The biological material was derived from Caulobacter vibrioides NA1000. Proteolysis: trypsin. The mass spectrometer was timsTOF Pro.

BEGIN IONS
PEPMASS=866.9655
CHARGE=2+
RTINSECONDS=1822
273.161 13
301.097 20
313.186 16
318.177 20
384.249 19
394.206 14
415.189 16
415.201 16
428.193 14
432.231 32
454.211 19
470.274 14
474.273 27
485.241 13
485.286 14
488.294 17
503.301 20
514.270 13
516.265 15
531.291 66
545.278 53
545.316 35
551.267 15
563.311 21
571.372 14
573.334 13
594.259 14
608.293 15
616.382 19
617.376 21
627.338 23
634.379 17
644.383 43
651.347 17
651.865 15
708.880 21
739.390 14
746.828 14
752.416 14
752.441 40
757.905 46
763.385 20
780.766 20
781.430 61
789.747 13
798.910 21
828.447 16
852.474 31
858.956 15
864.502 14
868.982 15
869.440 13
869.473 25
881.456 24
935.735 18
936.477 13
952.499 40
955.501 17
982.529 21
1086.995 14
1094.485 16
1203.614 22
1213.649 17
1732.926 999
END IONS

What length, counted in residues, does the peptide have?
A total of 15 residues.

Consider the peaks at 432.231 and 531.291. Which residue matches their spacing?
The observed gap, 99.060, agrees with the residue mass of valine (V), 99.068.

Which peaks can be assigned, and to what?
ion	m/z
y6	752.416
y7 +E	881.456
y8 +A	952.499
y9^2+ +H	545.278
y11^2+ +VL	651.347
y13^2+ +VN	757.905
b3 +FAV	318.177
b4 +N	432.231
b5 +V	531.291
b6 +L	644.383
b7 +H	781.430
b8 +A	852.474
y4-17	470.274
b4-17	415.201
b5-17	514.270
b6-17	627.338
b10-17^2+	551.267
a6	616.382
parent	1732.926
int(VNV)	313.186

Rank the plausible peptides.
FAVNVLHAEHQQLAR (prob. 99%)

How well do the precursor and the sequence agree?
The calculated m/z equals 866.9657; accordingly, the error equals -0.3 ppm.